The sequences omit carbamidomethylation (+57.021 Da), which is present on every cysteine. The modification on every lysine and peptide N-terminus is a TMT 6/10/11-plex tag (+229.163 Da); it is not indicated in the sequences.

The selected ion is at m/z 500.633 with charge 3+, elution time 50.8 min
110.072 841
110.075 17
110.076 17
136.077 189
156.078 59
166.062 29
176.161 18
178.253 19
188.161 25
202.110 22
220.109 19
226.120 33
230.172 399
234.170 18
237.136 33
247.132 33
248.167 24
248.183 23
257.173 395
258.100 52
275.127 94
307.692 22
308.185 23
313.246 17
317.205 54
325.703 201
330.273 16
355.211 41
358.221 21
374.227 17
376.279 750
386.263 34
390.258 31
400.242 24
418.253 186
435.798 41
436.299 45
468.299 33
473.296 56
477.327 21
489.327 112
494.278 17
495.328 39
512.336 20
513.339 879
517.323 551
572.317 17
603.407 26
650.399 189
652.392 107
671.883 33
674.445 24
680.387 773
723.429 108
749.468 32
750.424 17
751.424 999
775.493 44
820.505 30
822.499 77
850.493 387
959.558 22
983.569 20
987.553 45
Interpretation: STVYAVHHK, 0.99
Chemical formula: C63[13C]8H112N16[15N]2O17; Monoisotopic mass: 1498.8662 Da; Intensity explained: 89%; Protein: AAA ATPase (Dhaf_2042, B8FRU1); Location: 98-106; Protein's organism: Desulfitobacterium hafniense
Fragment ions: 110.072 = imm H; 136.077 = imm Y; 230.172 = whole tag; 237.136 = int VH; 247.132 = int HH-CO; 257.173 = y2++; 275.127 = int HH; 317.205 = b1; 325.703 = y3++; 376.279 = y1; 390.258 = a2; 400.242 = b2-H2O; 418.253 = b2; 489.327 = a3; 494.278 = b7++; 495.328 = y2-H2O; 513.339 = y2; 517.323 = b3; 650.399 = y3; 652.392 = a4; 680.387 = b4; 723.429 = a5; 749.468 = y4; 751.424 = b5; 820.505 = y5; 822.499 = a6; 850.493 = b6; 959.558 = a7; 983.569 = y6; 987.553 = b7

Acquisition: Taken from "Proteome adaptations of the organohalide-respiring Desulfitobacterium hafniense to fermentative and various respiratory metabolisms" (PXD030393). The specimen is from Desulfitobacterium hafniense DCB-2. The sample: strain: DCB-2; material: cells; extract: OFF-Gel peptide fraction; fraction: 12. The proteins had been digested by trypsin. Instrument and fragmentation method: Orbitrap Fusion Lumos, HCD.